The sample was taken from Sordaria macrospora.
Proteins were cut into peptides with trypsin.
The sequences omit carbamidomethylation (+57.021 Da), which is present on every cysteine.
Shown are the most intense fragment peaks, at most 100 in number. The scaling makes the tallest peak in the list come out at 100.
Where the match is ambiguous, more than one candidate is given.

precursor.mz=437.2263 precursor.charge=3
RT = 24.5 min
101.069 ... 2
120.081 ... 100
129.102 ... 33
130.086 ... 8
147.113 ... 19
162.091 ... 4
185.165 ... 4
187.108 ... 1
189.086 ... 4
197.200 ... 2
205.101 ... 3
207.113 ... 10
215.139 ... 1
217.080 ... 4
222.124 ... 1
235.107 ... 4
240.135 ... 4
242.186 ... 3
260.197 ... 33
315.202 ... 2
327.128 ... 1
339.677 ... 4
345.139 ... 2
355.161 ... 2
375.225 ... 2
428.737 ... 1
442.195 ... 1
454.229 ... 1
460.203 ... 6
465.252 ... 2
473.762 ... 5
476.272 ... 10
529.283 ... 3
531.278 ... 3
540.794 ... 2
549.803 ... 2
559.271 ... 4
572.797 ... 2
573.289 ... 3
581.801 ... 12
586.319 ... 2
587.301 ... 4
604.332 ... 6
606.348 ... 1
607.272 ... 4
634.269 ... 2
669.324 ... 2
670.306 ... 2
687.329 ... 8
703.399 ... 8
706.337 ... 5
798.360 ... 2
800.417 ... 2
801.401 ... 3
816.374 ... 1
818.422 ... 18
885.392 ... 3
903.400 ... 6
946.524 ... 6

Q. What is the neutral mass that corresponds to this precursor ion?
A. 1308.657 Da. Working: subtract the proton mass 1.00728 from the m/z, then multiply by 3.

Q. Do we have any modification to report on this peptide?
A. No, none.

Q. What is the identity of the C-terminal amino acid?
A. Lysine, written K.

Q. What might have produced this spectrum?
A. {"FSEKDVQTDIK": "99%"}

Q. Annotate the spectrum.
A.
imm(Q): 101.07
imm(F): 120.08
y1-H2O: 129.10
y1-NH3: 130.09
y1: 147.11
int SE-CO: 189.09
a2: 207.11
int SE: 217.08
b2: 235.11
y2-H2O: 242.19
y2: 260.20
int QTD-H2O: 327.13
int QTD: 345.14
y3: 375.23
int SEKD: 460.20
y8-NH3 2+: 465.25
y8 2+: 473.76
y4: 476.27
y9-H2O 2+: 529.28
y10-H2O 2+: 572.80
y10-NH3 2+: 573.29
y10 2+: 581.80
y5-H2O: 586.32
y5-NH3: 587.30
y5: 604.33
b5: 607.27
y6: 703.40
b6: 706.34
y7-H2O: 800.42
y7-NH3: 801.40
y7: 818.42
y8: 946.52

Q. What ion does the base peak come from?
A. m/z 120.081 is due to imm(F), that is, the immonium ion of phenylalanine.